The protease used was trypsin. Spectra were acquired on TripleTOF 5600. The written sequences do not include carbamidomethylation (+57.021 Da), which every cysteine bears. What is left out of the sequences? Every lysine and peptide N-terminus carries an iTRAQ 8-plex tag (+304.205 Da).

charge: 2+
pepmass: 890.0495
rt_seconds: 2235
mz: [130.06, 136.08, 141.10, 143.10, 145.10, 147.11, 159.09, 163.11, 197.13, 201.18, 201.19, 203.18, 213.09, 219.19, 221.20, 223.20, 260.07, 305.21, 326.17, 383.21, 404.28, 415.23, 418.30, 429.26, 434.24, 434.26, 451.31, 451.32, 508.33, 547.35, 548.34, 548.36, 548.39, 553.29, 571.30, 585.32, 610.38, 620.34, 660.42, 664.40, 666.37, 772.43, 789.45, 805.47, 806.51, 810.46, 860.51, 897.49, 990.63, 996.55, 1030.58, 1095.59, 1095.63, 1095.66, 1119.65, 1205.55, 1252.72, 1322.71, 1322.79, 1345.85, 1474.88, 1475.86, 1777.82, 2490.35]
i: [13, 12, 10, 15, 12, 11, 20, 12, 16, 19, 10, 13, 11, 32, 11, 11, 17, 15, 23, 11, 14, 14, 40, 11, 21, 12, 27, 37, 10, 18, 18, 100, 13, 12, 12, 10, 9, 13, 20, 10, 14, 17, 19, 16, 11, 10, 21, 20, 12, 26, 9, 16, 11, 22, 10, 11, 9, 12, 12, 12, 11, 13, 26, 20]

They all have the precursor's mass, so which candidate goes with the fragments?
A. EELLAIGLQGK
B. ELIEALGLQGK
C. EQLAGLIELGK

B - ELIEALGLQGK. Matching b and y ions: 7 for A, 10 for B and 3 for C.

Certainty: 99%
Annotation: [(434.26, "b1"), (451.32, "y1"), (547.35, "b2"), (660.42, "b3"), (789.45, "b4"), (806.51, "y5"), (860.51, "b5"), (990.63, "y7"), (1119.65, "y8"), (1345.85, "y10")]